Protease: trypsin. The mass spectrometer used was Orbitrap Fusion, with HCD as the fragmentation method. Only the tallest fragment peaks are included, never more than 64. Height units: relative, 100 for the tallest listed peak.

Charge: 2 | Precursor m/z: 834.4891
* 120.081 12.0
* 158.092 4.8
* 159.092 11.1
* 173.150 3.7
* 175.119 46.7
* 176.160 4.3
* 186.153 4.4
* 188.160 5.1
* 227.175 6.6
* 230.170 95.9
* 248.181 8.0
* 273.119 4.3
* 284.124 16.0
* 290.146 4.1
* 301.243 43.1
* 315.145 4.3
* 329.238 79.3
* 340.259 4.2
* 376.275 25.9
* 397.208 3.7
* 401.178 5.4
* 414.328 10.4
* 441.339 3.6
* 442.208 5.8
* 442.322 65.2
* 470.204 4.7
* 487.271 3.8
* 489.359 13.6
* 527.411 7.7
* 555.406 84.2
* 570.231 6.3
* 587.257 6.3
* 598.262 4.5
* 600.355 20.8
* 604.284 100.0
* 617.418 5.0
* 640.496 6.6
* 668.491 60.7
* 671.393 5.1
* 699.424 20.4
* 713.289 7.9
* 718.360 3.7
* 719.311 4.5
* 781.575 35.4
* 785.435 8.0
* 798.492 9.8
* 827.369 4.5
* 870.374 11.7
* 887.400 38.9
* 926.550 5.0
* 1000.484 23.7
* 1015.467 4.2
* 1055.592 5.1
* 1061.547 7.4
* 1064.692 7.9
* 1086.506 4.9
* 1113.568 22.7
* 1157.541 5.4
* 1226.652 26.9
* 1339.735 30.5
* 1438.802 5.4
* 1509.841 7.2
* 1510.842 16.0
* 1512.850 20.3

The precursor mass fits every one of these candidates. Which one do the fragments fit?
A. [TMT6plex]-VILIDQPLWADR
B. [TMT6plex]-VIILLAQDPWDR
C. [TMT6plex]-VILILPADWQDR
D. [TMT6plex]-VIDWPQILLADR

Result: C, [TMT6plex]-VILILPADWQDR. Ion matches (b and y): 10 for A, 12 for B, 15 for C and 6 for D.

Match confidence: 0.99
Peak annotations:
175.119 y1
290.146 y2
604.284 y4
719.311 y5
887.400 y7
1000.484 y8
1113.568 y9
1226.652 y10
1339.735 y11
329.238 b1
442.322 b2
555.406 b3
668.491 b4
781.575 b5
1064.692 b8
158.092 y1-17
273.119 y2-17
401.178 y3-17
587.257 y4-17
870.374 y7-17
301.243 a1
414.328 a2
527.411 a3
640.496 a4
227.175 internal IL
284.124 internal PAD
315.145 internal WQ
340.259 internal ILI
397.208 internal LPAD
470.204 internal PADW
598.262 internal PADWQ
713.289 internal PADWQD
159.092 immonium W
230.170 intact tag